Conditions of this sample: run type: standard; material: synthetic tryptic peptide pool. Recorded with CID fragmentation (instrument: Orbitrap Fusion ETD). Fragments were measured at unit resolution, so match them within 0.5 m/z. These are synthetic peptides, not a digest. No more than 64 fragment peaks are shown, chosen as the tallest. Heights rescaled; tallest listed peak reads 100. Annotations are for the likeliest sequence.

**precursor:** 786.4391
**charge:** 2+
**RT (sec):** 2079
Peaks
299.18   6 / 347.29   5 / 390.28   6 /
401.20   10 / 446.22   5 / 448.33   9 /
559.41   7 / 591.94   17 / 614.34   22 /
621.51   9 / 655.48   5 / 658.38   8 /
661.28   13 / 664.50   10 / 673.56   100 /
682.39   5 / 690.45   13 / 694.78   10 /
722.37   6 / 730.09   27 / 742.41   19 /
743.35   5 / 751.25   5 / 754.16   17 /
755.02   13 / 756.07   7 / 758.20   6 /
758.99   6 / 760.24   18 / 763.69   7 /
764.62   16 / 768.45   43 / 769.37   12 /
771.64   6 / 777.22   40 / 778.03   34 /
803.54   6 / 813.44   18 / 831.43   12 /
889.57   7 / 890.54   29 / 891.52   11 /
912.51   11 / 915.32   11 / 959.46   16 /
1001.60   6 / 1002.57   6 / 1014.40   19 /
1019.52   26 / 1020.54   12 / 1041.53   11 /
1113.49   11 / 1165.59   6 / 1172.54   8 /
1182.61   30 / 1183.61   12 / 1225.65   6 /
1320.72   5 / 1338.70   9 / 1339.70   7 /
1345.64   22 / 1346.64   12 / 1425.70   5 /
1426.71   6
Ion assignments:
347.29	y3
448.33	y4
690.45	y6
803.54	y7
890.54	y8
1019.52	y9
1182.61	y10
591.94	y10++
1345.64	y11
673.56	y11++
730.09	y12++
390.28	b3
682.39	b5
769.37	b6
1225.65	b10
1338.70	b11
1425.70	b12
559.41	y5-NH3
1001.60	y9-H2O
1002.57	y9-NH3
1165.59	y10-NH3
751.25	b6-H2O
1320.72	b11-H2O
664.50	y11-H2O++ or b5-H2O
777.22	prec-H2O++
891.52	y8 isotope
1020.54	y9 isotope
1183.61	y10 isotope
1339.70	b11 isotope
1346.64	y11 isotope
Sequence: ILYYESLNKTLSK
Match confidence: high, 99%
Formula: C73H118N16O22
Precursor mass error: +1.9 ppm
Bond coverage: 11 of 12
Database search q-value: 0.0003
Neutral mass: 1570.864 Da
Specificity: one end was not made by the enzyme
Residues whose order the peaks leave open: N8-K9